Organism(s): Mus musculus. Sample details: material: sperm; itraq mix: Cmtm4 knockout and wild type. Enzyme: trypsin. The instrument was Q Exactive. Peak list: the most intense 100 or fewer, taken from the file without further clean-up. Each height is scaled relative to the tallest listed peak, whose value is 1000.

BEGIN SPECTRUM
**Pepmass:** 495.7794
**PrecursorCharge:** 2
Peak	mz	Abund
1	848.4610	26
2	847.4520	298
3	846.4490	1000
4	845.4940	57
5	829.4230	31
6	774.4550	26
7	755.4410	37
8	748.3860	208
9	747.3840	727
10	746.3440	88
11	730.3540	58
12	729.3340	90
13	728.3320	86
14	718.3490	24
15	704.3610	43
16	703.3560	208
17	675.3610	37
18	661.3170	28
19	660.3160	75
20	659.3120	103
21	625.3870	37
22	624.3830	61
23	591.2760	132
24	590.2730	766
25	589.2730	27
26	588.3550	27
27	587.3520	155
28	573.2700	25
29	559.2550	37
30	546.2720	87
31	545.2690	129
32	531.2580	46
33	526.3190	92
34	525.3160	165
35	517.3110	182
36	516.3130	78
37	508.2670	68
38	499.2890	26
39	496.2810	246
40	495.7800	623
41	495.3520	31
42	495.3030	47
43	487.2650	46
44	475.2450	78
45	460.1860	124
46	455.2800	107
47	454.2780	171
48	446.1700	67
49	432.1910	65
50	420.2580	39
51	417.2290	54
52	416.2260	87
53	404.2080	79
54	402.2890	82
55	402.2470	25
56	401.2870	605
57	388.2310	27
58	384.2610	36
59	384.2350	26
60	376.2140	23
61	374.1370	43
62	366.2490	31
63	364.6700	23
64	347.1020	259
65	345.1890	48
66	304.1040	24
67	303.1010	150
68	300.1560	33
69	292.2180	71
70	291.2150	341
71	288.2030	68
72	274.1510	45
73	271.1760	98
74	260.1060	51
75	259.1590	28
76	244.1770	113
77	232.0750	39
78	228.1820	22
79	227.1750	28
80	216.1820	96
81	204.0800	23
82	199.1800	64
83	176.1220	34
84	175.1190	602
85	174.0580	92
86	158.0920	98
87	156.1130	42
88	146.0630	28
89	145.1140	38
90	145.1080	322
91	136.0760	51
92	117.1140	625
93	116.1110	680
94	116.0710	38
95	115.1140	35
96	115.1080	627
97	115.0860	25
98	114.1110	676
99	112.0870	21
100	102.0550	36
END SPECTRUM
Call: [iTRAQ4plex]-VC[Carbamidomethyl]ADLIR
Posterior probability: 99%
Formula: C39[13C]3H75N12[15N]O12S; Calculated monoisotopic mass: 989.5450 Da; Precursor error: -0.7 ppm; Bonds covered: 6 of 6; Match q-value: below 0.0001; From protein: Small ribosomal subunit protein uS10 (Rps20, P60867); Species: Mus musculus; Precursor neutral mass: 989.544 Da; Residues the ladder does not order: none
Peak assignments: 112.0870 -> imm R-17, 114.1110 -> tag reporter, 115.1080 -> tag reporter, 115.1140 -> tag reporter, 116.1110 -> tag reporter, 117.1140 -> tag reporter, 145.1080 -> whole tag, 158.0920 -> y1-17, 175.1190 -> y1, 176.1220 -> y1 iso1, 199.1800 -> LI-28 internal, 204.0800 -> C[Carbamidomethyl]A-28 internal, 216.1820 -> a1, 227.1750 -> LI internal, 232.0750 -> C[Carbamidomethyl]A internal, 244.1770 -> b1, 271.1760 -> y2-17, 288.2030 -> y2, 300.1560 -> ADL internal, 347.1020 -> C[Carbamidomethyl]AD internal, 376.2140 -> a2, 384.2610 -> y3-17, 401.2870 -> y3, 402.2890 -> y3 iso1, 404.2080 -> b2, 460.1860 -> C[Carbamidomethyl]ADL internal, 475.2450 -> b3, 487.2650 -> parent-17^2, 495.7800 -> parent^2, 496.2810 -> parent^2 iso1, 499.2890 -> y4-17, 516.3130 -> y4, 587.3520 -> y5, 588.3550 -> y5 iso1, 590.2730 -> b4, 591.2760 -> b4 iso1, 675.3610 -> a5, 703.3560 -> b5, 704.3610 -> b5 iso1, 730.3540 -> y6-17, 747.3840 -> y6, 748.3860 -> y6 iso1